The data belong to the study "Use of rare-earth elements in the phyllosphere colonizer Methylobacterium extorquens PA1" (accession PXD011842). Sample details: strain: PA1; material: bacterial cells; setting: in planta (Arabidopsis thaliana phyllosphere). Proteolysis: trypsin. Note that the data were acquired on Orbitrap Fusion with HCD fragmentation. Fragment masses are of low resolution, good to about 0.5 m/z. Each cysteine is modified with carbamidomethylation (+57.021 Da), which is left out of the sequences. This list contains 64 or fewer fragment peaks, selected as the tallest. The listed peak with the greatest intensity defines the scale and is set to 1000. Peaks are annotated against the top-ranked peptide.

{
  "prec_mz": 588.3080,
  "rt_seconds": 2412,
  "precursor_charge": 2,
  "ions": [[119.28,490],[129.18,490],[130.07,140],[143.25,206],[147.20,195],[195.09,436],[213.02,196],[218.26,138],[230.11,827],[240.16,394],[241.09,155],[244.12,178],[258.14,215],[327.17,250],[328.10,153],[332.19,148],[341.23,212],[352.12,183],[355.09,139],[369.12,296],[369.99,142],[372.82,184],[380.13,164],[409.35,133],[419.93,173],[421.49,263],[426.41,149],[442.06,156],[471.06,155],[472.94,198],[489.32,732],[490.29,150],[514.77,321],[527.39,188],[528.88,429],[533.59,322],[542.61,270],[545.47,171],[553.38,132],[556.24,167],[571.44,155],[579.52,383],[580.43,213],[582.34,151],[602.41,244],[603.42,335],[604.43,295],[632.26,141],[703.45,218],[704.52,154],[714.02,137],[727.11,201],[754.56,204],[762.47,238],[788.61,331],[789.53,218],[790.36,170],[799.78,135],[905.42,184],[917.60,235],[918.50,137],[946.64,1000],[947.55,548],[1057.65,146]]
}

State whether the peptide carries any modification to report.
No.

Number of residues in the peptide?
A total of 12 residues.

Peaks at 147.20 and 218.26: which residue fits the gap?
Gap 71.06: alanine (A), residue mass 71.04.

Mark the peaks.
ion	m/z
y1+	147.20
y2+	218.26
y5+	533.59
y7+	703.45
y10+	946.64
b2+	230.11
y1-H2O+	129.18
y11-NH3+	1057.65
b2-NH3+	213.02
p-H2O++	579.52
y10+ M+1	947.55

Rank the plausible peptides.
TQGDAVAIMAAK [99%]

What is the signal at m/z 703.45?
The peak at m/z 703.45 is y7+: the last 7 residues (VAIMAAK), charge 1+.